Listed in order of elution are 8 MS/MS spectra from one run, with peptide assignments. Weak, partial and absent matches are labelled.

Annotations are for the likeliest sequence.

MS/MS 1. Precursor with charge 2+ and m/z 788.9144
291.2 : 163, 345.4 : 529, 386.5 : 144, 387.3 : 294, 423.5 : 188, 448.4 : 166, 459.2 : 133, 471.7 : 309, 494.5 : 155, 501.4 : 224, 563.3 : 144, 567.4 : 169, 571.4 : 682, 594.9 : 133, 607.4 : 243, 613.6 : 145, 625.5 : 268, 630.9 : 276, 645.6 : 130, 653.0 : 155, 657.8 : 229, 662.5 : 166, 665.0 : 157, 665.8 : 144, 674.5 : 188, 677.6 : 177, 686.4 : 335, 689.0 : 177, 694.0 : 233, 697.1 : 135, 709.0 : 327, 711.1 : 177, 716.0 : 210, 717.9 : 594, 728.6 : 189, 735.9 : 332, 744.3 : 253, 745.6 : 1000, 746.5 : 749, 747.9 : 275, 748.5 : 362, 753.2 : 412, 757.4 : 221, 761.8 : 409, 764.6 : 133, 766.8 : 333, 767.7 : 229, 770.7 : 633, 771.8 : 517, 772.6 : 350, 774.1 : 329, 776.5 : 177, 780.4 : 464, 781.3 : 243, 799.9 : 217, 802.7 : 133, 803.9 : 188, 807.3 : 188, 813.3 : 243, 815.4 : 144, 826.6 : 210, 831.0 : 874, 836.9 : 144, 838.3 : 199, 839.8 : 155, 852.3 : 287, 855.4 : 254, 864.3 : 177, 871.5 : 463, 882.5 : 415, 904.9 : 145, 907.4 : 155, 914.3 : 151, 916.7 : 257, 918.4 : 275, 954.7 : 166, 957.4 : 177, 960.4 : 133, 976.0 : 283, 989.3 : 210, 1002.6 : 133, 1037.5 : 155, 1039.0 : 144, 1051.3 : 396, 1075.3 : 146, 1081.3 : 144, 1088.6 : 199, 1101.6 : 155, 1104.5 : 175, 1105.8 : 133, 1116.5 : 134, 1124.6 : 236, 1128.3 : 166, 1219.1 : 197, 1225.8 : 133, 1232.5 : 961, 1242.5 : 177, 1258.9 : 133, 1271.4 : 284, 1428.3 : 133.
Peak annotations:
m/z 918.4: b8
m/z 1232.5: b11 +VNT
m/z 813.3: b7-H2O
Leading candidate: [Carbamyl]-EADLVFISVNTPTK 85%
Chemical formula: C70H113N17O24
Monoisotopic mass: 1575.8144 Da

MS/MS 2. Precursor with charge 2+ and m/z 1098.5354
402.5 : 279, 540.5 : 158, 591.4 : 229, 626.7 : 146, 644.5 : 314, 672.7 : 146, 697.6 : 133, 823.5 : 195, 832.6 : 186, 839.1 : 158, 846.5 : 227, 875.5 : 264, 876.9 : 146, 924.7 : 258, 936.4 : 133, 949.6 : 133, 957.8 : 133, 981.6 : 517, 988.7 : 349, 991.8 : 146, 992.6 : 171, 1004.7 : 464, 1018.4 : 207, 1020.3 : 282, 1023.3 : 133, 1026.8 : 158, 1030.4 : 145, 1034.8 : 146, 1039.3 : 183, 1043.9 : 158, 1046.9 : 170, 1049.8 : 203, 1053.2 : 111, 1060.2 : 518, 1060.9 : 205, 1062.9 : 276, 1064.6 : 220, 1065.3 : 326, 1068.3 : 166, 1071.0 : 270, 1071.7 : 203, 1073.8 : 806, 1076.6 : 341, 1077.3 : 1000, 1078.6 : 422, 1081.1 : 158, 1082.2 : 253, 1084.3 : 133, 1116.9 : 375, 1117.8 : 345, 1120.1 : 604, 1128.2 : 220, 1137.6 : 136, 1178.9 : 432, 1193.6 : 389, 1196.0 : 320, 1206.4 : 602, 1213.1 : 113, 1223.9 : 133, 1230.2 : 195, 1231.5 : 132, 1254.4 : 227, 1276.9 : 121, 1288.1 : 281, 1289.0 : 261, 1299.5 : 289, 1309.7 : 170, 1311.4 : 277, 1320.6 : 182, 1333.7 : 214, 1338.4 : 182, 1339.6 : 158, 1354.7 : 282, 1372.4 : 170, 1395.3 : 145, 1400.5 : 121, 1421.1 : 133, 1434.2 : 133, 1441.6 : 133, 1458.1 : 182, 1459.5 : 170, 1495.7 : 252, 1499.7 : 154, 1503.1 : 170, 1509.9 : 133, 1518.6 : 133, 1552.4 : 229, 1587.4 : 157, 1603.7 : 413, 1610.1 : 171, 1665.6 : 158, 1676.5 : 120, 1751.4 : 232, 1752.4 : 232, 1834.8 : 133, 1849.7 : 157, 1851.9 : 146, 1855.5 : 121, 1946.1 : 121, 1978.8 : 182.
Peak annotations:
m/z 402.5: y4
m/z 644.5: y6 +LE
m/z 1196.0: y11
m/z 839.1: y15^2
m/z 591.4: b5
m/z 823.5: b7-H2O
Leading candidate: [Carbamyl]-LLSYASYC[Carbamidomethyl]IEHGDLELAAK 35%

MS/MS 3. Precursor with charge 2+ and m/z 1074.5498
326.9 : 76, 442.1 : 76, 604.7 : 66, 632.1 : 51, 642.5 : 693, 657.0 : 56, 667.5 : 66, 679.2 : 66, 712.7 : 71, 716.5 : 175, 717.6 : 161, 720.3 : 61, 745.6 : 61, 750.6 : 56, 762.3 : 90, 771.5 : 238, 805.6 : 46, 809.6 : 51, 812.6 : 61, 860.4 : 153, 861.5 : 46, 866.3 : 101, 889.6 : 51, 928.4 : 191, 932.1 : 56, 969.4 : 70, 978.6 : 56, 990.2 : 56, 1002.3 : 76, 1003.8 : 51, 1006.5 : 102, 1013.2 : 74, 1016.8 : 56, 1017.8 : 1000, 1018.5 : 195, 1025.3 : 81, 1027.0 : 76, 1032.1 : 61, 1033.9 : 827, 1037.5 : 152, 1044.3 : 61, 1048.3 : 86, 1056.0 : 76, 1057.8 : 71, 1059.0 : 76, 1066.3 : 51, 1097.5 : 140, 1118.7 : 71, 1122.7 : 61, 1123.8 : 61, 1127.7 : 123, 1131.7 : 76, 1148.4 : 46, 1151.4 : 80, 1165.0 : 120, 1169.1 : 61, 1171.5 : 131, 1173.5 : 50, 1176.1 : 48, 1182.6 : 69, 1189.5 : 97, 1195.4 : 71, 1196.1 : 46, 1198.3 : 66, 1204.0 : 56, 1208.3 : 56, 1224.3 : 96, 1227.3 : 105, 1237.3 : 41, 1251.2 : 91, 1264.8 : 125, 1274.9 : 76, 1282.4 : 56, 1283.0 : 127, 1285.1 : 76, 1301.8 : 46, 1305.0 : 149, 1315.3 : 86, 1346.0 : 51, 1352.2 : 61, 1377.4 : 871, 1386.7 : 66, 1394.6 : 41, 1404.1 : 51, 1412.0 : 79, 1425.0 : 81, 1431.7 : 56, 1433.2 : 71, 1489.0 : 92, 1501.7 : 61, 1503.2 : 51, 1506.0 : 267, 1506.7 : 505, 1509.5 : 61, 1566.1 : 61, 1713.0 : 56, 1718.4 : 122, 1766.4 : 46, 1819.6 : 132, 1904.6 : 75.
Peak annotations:
m/z 642.5: y6
m/z 771.5: y7 +E
m/z 1037.5: b8
m/z 1151.4: b10 +GG
m/z 1264.8: b11 +L
m/z 1377.4: b12 +I
m/z 1506.7: b13 +E
m/z 866.3: y8-H2O
Leading candidate: [Carbamyl]-FLEVQYLTGGLIEPDTPGR 40%

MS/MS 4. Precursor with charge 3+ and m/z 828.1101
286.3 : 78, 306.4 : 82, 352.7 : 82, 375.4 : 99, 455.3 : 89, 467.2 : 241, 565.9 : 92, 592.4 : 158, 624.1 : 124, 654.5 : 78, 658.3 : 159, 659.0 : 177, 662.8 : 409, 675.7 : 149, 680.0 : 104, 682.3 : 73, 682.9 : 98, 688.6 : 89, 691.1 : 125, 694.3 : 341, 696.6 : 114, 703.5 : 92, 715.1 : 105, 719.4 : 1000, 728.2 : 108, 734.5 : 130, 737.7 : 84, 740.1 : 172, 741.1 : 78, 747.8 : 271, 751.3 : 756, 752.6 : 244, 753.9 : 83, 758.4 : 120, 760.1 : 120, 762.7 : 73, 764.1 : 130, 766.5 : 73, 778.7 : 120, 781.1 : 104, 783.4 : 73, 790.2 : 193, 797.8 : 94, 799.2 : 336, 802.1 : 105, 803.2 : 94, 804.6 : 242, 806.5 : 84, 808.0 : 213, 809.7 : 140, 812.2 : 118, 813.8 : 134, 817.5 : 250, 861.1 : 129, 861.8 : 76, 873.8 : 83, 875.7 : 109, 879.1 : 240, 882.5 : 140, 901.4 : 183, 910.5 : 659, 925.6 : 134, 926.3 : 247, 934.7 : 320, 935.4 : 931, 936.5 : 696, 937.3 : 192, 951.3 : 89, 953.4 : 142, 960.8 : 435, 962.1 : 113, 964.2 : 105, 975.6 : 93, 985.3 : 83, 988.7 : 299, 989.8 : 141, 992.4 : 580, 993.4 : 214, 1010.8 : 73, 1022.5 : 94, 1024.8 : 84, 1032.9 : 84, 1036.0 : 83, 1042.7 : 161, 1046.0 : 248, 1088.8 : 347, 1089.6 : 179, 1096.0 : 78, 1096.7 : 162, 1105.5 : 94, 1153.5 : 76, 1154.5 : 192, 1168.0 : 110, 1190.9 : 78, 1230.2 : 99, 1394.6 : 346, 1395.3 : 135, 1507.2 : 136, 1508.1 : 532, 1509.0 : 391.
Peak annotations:
m/z 988.7: y8
m/z 659.0: y11^2 +TNI
m/z 694.3: y12^2 +A
m/z 751.3: y13^2 +I
m/z 747.8: b13^2
m/z 804.6: b14^2 +L
m/z 861.1: b15^2 +L
m/z 910.5: b16^2 +V
m/z 1032.9: b18^2 +DE
m/z 1154.5: b20^2 +IM
m/z 682.3: b12-H2O^2
m/z 989.8: y8 isotope
Leading candidate: [Carbamyl]-QLLHSC[Carbamidomethyl]TVIATNILLVDEIMR 85%
Chemical formula: C107H184N30O33S2
Monoisotopic mass: 2481.3084 Da

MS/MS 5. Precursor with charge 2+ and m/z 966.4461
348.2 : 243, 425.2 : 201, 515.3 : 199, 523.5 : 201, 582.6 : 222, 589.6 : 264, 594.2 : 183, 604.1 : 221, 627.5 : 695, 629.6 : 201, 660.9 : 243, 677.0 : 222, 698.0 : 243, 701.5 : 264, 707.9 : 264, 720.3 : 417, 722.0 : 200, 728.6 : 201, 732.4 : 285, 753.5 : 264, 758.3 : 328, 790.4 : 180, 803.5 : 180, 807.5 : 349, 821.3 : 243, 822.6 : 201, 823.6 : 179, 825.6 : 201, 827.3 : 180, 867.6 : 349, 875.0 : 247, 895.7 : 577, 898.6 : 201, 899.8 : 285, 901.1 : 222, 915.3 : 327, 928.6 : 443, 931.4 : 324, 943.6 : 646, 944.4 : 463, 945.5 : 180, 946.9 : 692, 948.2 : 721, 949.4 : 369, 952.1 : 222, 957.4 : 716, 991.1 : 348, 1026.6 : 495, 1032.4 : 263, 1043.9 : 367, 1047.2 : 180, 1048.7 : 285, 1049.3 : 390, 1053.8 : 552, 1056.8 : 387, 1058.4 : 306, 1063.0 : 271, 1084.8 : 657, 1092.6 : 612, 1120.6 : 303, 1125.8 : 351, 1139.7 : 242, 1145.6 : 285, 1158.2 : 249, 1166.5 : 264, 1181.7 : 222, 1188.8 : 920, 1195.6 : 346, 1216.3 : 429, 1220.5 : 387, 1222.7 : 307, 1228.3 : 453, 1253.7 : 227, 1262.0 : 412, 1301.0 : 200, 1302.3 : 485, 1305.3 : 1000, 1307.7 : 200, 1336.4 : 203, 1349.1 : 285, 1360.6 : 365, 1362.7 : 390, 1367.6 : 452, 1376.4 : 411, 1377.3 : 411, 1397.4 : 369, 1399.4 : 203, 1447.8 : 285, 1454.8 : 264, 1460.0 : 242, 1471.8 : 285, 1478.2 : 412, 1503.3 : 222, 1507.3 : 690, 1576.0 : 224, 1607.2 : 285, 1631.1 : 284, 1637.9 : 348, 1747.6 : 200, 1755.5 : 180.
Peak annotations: -
Leading candidate: no peptide assigned

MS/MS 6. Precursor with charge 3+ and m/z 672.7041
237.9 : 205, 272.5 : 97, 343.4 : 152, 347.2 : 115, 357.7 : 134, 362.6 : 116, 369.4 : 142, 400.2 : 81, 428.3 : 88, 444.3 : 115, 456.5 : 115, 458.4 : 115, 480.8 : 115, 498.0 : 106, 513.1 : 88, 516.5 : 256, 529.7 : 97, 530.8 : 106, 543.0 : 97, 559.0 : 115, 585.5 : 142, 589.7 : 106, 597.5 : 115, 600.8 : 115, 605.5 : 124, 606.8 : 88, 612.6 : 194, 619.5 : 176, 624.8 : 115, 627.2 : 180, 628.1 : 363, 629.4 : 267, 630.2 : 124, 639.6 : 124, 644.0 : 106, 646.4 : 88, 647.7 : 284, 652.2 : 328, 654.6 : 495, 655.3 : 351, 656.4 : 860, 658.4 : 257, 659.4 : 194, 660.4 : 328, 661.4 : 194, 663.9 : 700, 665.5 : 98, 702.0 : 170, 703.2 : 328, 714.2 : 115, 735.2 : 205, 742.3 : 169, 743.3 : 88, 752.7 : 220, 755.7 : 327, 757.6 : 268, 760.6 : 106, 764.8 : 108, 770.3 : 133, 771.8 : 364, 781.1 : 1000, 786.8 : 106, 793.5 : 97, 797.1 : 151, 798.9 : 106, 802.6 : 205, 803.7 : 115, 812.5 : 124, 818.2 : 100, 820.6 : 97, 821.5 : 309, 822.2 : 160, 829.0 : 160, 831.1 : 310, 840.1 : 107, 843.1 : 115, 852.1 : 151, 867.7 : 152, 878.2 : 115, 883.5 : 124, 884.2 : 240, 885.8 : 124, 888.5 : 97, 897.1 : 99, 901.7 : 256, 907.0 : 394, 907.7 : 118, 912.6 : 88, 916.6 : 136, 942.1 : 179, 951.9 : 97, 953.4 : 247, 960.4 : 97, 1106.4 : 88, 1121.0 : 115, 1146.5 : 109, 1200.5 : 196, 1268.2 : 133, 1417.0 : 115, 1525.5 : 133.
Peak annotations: -
Leading candidate: unassigned

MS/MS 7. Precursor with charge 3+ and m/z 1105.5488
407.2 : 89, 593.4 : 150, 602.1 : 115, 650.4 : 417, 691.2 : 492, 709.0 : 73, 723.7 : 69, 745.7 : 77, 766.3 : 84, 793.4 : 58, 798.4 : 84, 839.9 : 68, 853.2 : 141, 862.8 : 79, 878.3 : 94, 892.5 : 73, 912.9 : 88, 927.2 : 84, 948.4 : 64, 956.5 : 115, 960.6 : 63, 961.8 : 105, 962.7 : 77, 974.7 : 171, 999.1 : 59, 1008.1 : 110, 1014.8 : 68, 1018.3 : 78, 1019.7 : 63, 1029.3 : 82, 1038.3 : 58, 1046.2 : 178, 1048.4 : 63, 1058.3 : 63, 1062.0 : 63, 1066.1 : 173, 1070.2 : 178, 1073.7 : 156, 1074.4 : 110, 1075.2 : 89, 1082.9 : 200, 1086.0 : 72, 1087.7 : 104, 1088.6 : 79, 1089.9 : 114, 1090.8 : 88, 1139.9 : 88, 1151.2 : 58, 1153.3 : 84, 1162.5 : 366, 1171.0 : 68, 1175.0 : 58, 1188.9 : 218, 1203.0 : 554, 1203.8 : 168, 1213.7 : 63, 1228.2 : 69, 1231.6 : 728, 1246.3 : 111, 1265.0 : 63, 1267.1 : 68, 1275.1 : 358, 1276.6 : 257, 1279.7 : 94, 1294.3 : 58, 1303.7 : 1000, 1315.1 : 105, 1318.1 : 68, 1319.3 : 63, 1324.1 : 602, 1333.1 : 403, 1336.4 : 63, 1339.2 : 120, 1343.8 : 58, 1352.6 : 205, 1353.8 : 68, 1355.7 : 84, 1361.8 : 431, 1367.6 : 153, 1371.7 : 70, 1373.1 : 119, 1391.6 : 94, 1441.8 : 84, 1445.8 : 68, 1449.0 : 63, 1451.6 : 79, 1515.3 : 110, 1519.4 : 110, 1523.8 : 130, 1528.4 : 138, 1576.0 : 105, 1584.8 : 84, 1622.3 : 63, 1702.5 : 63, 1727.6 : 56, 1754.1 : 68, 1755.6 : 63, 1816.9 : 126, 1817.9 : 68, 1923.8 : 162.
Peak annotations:
m/z 407.2: y3 +FLK
m/z 593.4: y5 +GE
m/z 650.4: y6 +G
m/z 1203.8: y11
m/z 1391.6: y13 +ST
m/z 1203.0: y23^2
m/z 1231.6: y24^2 +G
m/z 1275.1: y25^2 +S
m/z 1303.7: y26^2 +G
m/z 1339.2: y27^2 +A
m/z 766.3: b7
m/z 853.2: b8 +S
m/z 912.9: b18^2
m/z 1923.8: b19 +V
m/z 1162.5: b23^2
m/z 1276.6: b25^2 +EV
m/z 1333.1: b26^2 +L
m/z 1361.8: b27^2 +G
m/z 1528.4: b30^2 +GEF
m/z 1584.8: b31^2 +L
m/z 691.2: b6-H2O
m/z 1048.4: b11-H2O
m/z 1324.1: b26-H2O^2
m/z 1352.6: b27-H2O^2
m/z 1445.8: b29-H2O^2
m/z 1519.4: b30-H2O^2
m/z 1576.0: b31-H2O^2
Leading candidate: [Carbamyl]-MFQSTAGSGGVQEDALMAVSTLVEVLGGEFLK 85%
Chemical formula: C144H232N36O49S2
Monoisotopic mass: 3313.6210 Da

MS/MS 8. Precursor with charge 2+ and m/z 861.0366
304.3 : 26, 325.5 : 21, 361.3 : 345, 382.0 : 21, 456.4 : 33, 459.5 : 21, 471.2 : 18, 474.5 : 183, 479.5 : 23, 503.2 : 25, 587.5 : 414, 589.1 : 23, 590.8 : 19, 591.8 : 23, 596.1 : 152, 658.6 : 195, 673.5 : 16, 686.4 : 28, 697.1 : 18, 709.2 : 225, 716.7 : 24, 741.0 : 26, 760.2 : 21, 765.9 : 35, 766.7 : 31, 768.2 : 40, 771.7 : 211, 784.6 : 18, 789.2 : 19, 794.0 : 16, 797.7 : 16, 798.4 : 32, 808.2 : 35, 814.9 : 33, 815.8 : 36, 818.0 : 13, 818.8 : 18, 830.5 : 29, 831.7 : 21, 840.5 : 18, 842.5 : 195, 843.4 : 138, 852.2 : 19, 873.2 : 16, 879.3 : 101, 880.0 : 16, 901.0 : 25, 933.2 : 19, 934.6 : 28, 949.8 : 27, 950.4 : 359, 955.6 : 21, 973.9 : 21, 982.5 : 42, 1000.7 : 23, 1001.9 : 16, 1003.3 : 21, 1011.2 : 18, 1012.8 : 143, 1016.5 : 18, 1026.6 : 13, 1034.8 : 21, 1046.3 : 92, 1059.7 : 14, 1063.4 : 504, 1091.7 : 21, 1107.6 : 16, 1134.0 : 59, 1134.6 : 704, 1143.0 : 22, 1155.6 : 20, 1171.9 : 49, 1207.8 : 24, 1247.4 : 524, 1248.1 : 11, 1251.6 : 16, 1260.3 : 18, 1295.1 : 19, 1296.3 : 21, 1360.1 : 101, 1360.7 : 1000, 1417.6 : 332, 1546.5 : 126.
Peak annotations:
m/z 361.3: y3 +GER
m/z 587.5: y5 +LL
m/z 842.5: y8 +ALA
m/z 955.6: y9 +I
m/z 1012.8: y10 +G
m/z 596.1: b6
m/z 709.2: b7 +L
m/z 879.3: b9 +GI
m/z 950.4: b10 +A
m/z 1063.4: b11 +L
m/z 1134.6: b12 +A
m/z 1247.4: b13 +L
m/z 1360.7: b14 +L
m/z 1417.6: b15 +G
Leading candidate: [Carbamyl]-LVAVGLLGIALALLGER 90%
Chemical formula: C79H141N21O21
Monoisotopic mass: 1720.0611 Da

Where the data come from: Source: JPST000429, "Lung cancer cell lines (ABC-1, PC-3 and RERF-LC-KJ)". The specimen is from Homo sapiens. Sample details: strain: PC-3; material: cells; health: lung adenocarcinoma. Protein digestion was performed with trypsin. The mass spectrometer used was LTQ Orbitrap, with CID as the fragmentation method. The fragment scans are low resolution (about ±0.5 m/z).